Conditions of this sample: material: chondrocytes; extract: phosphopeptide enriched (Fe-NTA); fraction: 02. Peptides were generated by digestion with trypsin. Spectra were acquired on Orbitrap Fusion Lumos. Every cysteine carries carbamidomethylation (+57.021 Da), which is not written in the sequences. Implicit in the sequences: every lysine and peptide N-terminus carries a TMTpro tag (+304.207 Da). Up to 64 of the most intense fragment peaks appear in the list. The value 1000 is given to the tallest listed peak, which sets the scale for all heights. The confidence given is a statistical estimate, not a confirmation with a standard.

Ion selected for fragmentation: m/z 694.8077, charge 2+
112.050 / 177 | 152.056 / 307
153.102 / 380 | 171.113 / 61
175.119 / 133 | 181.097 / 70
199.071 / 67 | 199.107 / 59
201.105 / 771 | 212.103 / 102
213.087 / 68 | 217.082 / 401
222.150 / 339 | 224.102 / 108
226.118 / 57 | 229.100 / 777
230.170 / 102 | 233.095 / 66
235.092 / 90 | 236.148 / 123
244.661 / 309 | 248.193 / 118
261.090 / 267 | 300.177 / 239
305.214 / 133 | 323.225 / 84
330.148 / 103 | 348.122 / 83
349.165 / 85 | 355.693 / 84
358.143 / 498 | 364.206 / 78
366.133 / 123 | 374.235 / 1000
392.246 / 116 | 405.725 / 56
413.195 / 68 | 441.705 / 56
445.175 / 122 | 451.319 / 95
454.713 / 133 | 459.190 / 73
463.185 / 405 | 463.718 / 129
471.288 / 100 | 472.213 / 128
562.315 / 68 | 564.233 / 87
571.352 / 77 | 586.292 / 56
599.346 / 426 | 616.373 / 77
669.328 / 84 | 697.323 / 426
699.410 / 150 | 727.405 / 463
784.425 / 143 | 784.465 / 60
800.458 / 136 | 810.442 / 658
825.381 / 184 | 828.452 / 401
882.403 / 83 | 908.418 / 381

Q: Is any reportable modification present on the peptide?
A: Yes, the peptide bears phosphorylation on S1.

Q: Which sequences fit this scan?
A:
1. S(ph)PQQTPMES (high)

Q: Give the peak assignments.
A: 217.082 y_2-H2O | 235.092 y_2 | 305.214 intact tag | 330.148 int TPM | 348.122 y_3-H2O | 358.143 int PME | 366.133 y_3 | 445.175 y_4-H2O | 459.190 int TPME | 463.185 y_4 | 471.288 b_2-H3PO4 | 472.213 b_1 | 564.233 y_5 | 599.346 b_3-H3PO4 | 669.328 a_3 | 697.323 b_3 | 727.405 b_4-H3PO4 | 825.381 b_4 | 828.452 b_5-H3PO4 | 908.418 b_5-H2O

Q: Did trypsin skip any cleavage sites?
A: It has none.

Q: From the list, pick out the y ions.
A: y2, y3, y4 and y5.